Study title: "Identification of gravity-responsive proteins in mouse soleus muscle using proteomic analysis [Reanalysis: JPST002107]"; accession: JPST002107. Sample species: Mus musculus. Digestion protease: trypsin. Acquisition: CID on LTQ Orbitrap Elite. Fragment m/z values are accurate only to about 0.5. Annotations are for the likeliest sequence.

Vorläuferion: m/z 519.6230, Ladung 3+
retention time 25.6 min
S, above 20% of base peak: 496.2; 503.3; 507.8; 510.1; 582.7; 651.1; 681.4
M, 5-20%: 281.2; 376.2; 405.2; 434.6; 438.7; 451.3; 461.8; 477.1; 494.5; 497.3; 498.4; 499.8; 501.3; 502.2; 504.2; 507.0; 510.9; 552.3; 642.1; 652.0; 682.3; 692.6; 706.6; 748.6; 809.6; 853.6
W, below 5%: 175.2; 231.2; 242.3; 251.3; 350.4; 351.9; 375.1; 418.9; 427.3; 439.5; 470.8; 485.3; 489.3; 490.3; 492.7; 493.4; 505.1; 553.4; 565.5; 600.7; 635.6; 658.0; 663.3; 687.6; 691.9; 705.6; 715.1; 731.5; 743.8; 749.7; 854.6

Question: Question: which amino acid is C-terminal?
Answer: R, arginine.

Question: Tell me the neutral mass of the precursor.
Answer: The m/z less the proton mass (1.00728), all multiplied by 3, is 1555.847 Da.

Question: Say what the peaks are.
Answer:
175.2 → y1+ +R
451.3 → y3+ +FE
552.3 → y4+ +T
681.4 → y5+ +E
809.6 → y6+ +K
405.2 → y6++
582.7 → y9++ +LQL
651.1 → y10++ +H
715.1 → y11++ +K
477.1 → y11+++
496.2 → y12+++ +G
748.6 → b7+
438.7 → b8++ +K
503.3 → b9++ +E
663.3 → y5-H2O+
642.1 → y10-H2O++
376.2 → b4-H2O+
494.5 → b9-H2O++
553.4 → y4+ isotope
682.3 → y5+ isotope
749.7 → b7+ isotope

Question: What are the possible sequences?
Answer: AGKHLQLKETFER, near certain

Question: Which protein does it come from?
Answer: Myosin-binding protein C, slow-type (Mybpc1, A0A571BEN1), residues 93 to 105.

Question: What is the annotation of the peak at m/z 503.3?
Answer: The ion at m/z 503.3 is b9++, corresponding to the first 9 residues (AGKHLQLKE), charge 2+.

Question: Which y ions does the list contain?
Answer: y1, y3, y4, y5, y6, y9, y10, y11 and y12.